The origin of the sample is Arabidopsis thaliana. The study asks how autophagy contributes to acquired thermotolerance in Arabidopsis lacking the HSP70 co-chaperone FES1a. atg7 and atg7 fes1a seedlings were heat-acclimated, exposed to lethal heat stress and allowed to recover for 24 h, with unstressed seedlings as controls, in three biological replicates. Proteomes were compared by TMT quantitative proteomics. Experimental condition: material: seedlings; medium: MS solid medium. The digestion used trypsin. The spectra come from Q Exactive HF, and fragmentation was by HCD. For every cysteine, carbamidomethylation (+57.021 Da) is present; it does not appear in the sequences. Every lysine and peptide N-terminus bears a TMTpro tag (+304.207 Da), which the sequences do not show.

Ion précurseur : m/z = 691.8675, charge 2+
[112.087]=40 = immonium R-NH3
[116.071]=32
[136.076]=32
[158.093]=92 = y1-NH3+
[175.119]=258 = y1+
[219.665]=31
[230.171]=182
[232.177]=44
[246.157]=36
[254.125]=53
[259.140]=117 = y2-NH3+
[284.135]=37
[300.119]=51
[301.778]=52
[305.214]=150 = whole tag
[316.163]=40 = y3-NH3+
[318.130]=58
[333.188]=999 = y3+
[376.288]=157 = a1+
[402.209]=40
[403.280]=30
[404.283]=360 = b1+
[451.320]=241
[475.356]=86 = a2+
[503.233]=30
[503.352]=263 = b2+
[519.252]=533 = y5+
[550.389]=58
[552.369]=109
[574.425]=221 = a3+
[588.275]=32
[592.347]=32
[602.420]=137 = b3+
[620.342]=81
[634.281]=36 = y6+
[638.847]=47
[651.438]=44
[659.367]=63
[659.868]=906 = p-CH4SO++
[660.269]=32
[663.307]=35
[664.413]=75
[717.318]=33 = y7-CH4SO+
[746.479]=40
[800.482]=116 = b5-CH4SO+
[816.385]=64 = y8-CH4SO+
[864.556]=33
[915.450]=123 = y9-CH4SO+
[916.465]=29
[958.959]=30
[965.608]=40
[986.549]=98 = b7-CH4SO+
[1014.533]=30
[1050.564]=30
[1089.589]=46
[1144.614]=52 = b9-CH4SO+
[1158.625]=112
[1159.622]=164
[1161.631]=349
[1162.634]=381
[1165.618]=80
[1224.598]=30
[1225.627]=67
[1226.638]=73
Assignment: VVVM(ox)DADGTR (confident, 99%)
Modifications: oxidation on M4; Molecular formula: C51[13C]7H100N14[15N]2O20S; Theoretical neutral mass: 1381.7196 Da; Error: +0.6 ppm; Cleavages seen: 7 of 9; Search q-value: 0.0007; Measured neutral mass: 1381.720 Da; Order not fixed by the main ion series: A6-D7, G8-T9